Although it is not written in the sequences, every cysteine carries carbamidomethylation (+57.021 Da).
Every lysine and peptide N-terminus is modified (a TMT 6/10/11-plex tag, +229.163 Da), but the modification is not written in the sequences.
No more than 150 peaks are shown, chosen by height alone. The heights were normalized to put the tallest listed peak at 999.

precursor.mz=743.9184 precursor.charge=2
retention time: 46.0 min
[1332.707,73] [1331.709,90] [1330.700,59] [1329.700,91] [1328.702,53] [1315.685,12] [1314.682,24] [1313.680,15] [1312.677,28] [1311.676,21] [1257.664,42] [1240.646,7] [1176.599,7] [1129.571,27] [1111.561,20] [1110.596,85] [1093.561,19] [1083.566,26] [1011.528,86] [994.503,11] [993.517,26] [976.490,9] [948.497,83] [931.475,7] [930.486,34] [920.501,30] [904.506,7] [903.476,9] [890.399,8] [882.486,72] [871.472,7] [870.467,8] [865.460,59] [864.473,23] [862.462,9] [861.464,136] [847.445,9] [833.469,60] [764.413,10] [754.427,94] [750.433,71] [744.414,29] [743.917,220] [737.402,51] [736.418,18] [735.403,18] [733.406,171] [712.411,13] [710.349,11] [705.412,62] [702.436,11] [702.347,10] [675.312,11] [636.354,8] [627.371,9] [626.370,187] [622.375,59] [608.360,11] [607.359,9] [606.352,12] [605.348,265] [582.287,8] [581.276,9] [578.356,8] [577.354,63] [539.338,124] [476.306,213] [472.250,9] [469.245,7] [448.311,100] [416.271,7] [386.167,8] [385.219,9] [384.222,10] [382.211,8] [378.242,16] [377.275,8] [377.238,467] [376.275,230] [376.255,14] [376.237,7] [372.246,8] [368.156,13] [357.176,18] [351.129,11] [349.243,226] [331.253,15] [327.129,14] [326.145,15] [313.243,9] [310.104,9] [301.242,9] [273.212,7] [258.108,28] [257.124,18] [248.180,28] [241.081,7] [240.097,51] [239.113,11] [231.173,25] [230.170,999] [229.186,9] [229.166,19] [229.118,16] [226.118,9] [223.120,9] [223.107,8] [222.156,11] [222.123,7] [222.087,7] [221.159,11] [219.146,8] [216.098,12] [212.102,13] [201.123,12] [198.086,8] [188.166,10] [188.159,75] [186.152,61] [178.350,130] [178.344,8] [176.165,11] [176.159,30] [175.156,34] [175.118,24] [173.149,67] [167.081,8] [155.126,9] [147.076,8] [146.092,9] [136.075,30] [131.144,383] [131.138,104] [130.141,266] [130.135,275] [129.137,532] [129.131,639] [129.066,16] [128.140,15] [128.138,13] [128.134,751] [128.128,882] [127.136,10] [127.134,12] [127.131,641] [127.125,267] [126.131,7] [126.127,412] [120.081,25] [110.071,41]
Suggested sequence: FVEQQSYK 0.99
Chemical formula: C63[13C]8H109N13[15N]2O19 | Mass error: -0.7 ppm | Intensity explained: 85% | Backbone bonds with an ion: 7 of 7 | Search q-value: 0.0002 | Order not shown by the fragments: none
Fragment ions:
imm(F) 120.081
reporter 126.127
reporter 126.131
reporter 127.125
reporter 127.131
reporter 127.134
reporter 127.136
reporter 128.128
reporter 128.134
reporter 128.138
reporter 128.140
reporter 129.131
reporter 129.137
reporter 130.135
reporter 130.141
reporter 131.138
reporter 131.144
imm(Y) 136.075
int QS-H2O 198.086
int VE-CO 201.123
int QS 216.098
int VE 229.118
whole tag 230.170
whole tag isotope 231.173
int EQ-H2O 240.097
int QQ 257.124
int EQ 258.108
a1 349.243
int VEQ 357.176
int EQQ-H2O 368.156
y1 376.275
b1 377.238
y1 isotope 377.275
b1 isotope 378.242
int EQQ 386.167
a2 448.311
b2 476.306
y2 539.338
a3 577.354
a3 isotope 578.356
b3 605.348
b3 isotope 606.352
b3 2nd isotope 607.359
y3-H2O 608.360
y3 626.370
y3 isotope 627.371
a4 705.412
b4 733.406
parent-NH3 2+ 735.403
y4-H2O 736.418
y4-NH3 737.402
parent 2+ 743.917
parent 2+ isotope 744.414
y4 754.427
a5 833.469
b5 861.464
b5 isotope 862.462
y5-H2O 864.473
y5-NH3 865.460
y5 882.486
a6 920.501
b6-H2O 930.486
b6-NH3 931.475
b6 948.497
y6-H2O 993.517
y6-NH3 994.503
y6 1011.528
a7 1083.566
y7 1110.596
b7 1111.561

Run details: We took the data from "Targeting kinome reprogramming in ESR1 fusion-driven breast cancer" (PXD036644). Species in the dataset: Homo sapiens and Mus musculus. Experimental condition: material: patient-derived xenograft tumor; clinical group: ER-positive breast cancer; fraction: 05. Peptides were generated by digestion with trypsin. Fragmentation by HCD; spectra measured on LTQ Orbitrap.